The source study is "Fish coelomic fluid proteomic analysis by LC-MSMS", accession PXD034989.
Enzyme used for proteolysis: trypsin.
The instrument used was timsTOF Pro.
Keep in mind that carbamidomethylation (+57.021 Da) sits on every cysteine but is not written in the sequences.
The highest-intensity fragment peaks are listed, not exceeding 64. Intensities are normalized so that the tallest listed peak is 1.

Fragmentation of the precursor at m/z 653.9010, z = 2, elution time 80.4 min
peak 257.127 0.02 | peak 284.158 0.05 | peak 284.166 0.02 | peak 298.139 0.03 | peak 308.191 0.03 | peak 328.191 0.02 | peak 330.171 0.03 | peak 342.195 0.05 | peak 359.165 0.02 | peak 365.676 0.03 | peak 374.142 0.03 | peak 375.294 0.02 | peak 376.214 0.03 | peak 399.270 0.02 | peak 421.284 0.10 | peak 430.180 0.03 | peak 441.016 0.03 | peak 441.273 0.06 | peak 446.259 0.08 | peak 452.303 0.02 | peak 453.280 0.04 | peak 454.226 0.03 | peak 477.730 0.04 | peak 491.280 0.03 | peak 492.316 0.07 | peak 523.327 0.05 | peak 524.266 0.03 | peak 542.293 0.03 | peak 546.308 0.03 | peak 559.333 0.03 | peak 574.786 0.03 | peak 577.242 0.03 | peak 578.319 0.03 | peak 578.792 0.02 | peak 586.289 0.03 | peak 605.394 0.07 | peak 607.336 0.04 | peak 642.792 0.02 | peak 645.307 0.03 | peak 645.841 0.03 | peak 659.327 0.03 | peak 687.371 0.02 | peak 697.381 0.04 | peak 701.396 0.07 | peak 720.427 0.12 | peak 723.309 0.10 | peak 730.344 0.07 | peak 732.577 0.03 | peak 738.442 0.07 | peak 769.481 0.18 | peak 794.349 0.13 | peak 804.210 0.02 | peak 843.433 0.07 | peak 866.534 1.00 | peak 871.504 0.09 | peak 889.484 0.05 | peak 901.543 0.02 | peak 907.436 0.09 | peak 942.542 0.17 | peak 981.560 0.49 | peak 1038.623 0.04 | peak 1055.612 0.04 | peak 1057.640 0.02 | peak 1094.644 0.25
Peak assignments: 441.27 b4, 446.26 y4, 491.28 y9^2, 492.32 internal PPLIA, 769.48 y7, 866.53 y8, 981.56 y9, 1094.64 y10
Sequences that fit:
#1 VLLDPPLIALDK (strong, 90%)
Modifications: none
Formula: C62H107N13O17
Monoisotopic mass: 1305.7908 Da
Precursor mass error: -2.6 ppm
Share of listed intensity explained: 46%
Bond coverage: 5 of 11
Observed mass: 1305.787 Da
Order not fixed by the main ion series: V1-L2, P6-I8, A9-K12